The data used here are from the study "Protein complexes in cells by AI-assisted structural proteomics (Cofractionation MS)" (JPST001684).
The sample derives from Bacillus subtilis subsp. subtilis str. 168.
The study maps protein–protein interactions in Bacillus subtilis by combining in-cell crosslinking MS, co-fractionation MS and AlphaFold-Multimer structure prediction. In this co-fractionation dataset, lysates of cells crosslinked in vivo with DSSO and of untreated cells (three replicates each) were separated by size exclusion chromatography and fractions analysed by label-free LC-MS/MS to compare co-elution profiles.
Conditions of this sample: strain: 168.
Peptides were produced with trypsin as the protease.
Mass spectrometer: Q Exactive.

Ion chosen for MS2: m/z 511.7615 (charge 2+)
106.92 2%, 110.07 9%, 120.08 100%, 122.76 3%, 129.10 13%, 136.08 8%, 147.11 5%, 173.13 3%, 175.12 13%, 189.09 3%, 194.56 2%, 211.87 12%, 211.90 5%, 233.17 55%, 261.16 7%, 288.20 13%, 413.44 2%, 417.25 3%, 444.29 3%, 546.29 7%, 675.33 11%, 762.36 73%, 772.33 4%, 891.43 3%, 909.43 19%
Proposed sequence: LFSEEELR
Probability correct: 99%
PTMs: none
Precursor mass error: +0.4 ppm
Explained intensity: 81%
Protein match: DNA polymerase III subunit delta (holA, P54459)
Species: Bacillus subtilis
Observed mass: 1021.508 Da
Stretches of unproven order: none
Matched peaks: 175.12 -> y1; 288.20 -> y2; 417.25 -> y3; 546.29 -> y4; 675.33 -> y5; 762.36 -> y6; 909.43 -> y7; 261.16 -> b2; 891.43 -> y7-H2O; 233.17 -> a2; 120.08 -> immonium F